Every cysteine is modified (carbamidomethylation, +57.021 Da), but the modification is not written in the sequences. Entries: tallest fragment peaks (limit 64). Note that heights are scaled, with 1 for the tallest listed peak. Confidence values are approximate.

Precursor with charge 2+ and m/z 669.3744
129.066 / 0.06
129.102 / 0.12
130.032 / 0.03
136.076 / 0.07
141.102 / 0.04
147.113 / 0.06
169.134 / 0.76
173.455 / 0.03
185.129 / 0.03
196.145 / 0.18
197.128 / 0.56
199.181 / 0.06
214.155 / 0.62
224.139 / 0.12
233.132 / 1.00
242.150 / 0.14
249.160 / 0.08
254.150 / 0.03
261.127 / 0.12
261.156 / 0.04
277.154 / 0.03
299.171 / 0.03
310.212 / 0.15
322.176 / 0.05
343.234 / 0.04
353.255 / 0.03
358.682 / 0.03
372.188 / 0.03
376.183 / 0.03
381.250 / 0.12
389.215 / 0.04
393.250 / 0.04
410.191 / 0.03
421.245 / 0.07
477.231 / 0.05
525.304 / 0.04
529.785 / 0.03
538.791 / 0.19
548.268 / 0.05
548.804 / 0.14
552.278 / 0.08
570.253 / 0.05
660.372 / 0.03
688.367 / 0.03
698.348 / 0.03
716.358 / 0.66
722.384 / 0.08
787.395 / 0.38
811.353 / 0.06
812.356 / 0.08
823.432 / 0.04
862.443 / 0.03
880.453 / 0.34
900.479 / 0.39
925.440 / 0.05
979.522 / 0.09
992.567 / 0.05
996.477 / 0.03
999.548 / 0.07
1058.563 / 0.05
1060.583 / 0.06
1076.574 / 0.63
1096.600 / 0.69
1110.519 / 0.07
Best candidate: QIPVIAPAATNDK
Confidence in the match: 99%
Modifications: none
Molecular formula: C59H100N16O19
Monoisotopic mass: 1336.7351 Da
Error: -0.6 ppm
Intensity explained: 43%
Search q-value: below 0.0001
From protein: Branched-chain amino acid binding protein, LivJ-like (SMUL_2131, A0AA86AN70)
Residues: 112-124
Organism: Sulfurospirillum multivorans
Assigned peaks: 147.113 (y1), 376.183 (y3), 477.231 (y4), 548.268 (y5), 716.358 (y7), 358.682 (y7^2), 787.395 (y8), 900.479 (y9), 999.548 (y10), 1096.600 (y11), 548.804 (y11^2), 242.150 (b2), 129.102 (y1-H2O), 698.348 (y7-H2O), 224.139 (b2-H2O), 322.176 (b3-NH3), 421.245 (b4-NH3), 214.155 (a2), 660.372 (parent-H2O^2), 310.212 (internal-IPV), 381.250 (internal-PVIA), 570.253 (internal-PAATND)
Likely co-fragmented peptide: M(+15.99)IPVGTGLYQNK, charge 2, m/z 668.85; its peaks: 261.127 (b2), 261.156 (y2), 389.215 (y3), 552.278 (y4), 722.384 (y6), 823.432 (y7), 880.453 (y8), 979.522 (y9), 1076.574 (y10)

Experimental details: Species in the dataset: Sulfurospirillum multivorans and Sulfurospirillum cavolei NBRC 109482. Experimental condition: material: cells; extract: crude extract, short SDS gel cleanup. Digestion enzyme: trypsin. The instrument in this experiment was Orbitrap Fusion; ions were fragmented by HCD.